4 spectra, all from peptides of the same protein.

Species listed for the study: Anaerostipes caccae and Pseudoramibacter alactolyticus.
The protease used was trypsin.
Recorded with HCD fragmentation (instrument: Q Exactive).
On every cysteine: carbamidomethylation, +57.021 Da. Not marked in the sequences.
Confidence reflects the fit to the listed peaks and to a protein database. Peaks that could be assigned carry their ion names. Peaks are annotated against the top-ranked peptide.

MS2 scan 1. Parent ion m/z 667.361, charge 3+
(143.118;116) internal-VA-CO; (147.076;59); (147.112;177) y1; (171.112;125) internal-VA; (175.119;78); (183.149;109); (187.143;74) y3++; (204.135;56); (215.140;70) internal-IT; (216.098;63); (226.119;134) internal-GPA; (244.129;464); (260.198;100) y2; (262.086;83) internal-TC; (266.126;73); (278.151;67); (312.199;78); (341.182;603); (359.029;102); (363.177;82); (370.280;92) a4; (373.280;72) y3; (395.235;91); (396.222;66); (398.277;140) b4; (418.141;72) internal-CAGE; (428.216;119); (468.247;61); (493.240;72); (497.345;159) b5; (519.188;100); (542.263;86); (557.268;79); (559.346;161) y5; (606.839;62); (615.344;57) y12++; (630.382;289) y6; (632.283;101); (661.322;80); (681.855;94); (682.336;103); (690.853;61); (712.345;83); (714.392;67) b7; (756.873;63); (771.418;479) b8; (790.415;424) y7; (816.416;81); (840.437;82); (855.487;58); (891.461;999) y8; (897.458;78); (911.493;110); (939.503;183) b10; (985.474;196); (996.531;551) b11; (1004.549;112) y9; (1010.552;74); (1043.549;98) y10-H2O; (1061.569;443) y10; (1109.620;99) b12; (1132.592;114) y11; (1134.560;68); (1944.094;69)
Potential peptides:
#1 KVAVVGCGPAGITCAGELIK (99%)

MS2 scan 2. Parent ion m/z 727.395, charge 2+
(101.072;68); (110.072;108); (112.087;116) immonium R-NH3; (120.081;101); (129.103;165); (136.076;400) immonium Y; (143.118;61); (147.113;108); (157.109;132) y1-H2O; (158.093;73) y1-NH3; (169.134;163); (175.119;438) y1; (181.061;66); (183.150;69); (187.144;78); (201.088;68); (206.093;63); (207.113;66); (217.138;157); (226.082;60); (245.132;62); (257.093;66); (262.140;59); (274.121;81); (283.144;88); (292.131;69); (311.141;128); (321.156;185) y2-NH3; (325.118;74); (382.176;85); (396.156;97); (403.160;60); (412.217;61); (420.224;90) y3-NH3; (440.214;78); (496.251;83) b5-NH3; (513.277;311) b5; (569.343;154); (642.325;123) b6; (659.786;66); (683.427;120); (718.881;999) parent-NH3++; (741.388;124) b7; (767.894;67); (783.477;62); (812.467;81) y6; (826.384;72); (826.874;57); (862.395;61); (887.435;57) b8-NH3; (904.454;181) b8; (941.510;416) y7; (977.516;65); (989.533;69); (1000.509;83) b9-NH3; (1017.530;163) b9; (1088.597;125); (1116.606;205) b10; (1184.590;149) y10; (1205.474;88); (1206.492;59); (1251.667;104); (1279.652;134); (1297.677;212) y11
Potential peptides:
#1 RLGADEVYIVYR (99%)

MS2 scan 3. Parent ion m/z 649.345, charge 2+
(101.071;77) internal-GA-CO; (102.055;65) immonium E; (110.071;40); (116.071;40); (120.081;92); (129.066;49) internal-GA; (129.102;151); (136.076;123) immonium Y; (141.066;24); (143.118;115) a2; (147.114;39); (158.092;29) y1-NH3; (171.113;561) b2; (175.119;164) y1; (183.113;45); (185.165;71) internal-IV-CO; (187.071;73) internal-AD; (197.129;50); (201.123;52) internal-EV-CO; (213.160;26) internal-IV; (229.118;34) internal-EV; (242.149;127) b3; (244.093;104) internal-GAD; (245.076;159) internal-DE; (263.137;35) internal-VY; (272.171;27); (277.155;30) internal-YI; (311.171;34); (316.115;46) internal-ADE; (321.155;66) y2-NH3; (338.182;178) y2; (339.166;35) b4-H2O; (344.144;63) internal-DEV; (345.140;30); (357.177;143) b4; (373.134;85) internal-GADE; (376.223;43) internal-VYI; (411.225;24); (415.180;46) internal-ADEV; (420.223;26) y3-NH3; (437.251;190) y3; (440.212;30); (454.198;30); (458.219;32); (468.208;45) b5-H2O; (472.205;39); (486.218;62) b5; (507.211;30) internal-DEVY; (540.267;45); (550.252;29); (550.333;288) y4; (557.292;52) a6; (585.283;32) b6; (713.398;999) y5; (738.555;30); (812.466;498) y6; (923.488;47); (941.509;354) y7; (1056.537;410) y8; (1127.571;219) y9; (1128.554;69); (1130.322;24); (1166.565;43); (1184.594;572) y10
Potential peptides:
#1 LGADEVYIVYR (99%)

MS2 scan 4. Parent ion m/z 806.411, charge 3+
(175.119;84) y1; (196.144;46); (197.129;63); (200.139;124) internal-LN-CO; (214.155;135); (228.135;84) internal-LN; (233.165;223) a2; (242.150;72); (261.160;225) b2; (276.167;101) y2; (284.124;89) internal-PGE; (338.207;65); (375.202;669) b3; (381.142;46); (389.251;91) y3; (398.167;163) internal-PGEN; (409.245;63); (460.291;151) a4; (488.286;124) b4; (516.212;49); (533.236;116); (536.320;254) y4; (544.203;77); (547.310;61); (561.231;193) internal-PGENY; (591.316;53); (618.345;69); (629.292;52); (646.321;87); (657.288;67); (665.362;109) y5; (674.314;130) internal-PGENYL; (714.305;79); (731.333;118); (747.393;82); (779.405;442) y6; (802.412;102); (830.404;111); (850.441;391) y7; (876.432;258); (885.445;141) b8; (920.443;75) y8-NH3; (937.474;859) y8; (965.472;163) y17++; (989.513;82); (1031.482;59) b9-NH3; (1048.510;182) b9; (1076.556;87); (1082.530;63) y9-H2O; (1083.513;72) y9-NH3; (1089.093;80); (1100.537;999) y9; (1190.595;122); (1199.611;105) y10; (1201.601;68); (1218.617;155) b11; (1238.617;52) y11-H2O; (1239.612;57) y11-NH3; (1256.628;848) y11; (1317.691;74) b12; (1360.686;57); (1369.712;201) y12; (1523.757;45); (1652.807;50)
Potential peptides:
#1 FLNIPGENYLGVYSANEFLTR (99%)

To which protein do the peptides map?
Glutamate synthase (NADPH), homotetrameric (gltA, B0MGB5, Anaerostipes caccae).

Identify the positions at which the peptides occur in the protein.
KVAVVGCGPAGITCAGELIK (142-161), FLNIPGENYLGVYSANEFLTR (241-261), RLGADEVYIVYR (301-312), LGADEVYIVYR (302-312).

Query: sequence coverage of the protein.
Covered residues: 53/462 (11%).